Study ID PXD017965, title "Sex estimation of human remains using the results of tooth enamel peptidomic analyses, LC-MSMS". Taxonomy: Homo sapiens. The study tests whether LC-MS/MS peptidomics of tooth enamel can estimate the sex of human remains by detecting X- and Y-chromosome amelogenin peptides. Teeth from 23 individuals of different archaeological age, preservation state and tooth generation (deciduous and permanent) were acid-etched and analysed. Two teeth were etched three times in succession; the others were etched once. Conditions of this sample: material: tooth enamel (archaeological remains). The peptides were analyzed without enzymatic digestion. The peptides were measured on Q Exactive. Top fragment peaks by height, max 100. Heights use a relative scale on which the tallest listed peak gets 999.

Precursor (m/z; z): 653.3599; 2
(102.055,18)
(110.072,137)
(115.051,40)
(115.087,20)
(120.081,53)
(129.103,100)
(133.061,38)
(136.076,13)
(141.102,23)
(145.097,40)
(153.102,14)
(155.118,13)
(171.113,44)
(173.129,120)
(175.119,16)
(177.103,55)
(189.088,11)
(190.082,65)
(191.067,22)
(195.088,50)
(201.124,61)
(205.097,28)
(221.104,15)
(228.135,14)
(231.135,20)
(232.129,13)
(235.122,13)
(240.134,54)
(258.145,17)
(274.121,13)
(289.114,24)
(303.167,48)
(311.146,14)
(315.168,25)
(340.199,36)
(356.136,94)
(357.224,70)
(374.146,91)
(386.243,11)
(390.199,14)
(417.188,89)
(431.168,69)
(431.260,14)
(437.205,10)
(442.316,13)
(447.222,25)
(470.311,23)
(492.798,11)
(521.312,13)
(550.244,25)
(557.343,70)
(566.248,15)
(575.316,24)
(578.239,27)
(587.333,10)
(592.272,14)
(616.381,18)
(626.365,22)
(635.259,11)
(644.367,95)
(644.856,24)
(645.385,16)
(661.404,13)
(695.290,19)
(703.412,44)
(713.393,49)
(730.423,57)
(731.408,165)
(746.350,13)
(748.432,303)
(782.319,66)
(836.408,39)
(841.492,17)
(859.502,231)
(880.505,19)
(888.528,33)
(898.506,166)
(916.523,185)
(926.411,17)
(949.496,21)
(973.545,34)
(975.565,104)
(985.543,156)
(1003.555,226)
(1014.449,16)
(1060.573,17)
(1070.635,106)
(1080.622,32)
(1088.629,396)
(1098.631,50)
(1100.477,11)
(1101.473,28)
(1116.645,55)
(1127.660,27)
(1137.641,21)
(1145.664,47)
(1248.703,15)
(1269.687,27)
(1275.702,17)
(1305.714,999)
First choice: SLRISSSKGSLGGG (99%)
Precursor error: +0.3 ppm; Intensity explained: 55%; Bonds covered: 10 of 13; Protein: Keratin, type I cytoskeletal 10 (KRT10, P13645); Location: 33-46; Organism: Homo sapiens
Assigned peaks: 133.061 y2, 190.082 y3, 303.167 y4, 390.199 y5, 447.222 y6, 575.316 y7, 836.408 y10, 949.496 y11, 201.124 b2, 357.224 b3, 470.311 b4, 557.343 b5, 731.408 b7, 859.502 b8, 916.523 b9, 1003.555 b10, 1116.645 b11, 587.333 b12++, 115.051 y2-H2O, 340.199 b3-NH3, 626.365 b6-H2O, 713.393 b7-H2O, 841.492 b8-H2O, 898.506 b9-H2O, 985.543 b10-H2O, 1098.631 b11-H2O, 173.129 a2, 442.316 a4, 703.412 a7, 888.528 a9, 975.565 a10, 1305.714 precursor, 228.135 int(LGG), 240.134 int(GSL-H2O), 258.145 int(GSL), 315.168 int(GSLG), 386.243 int(KGSL)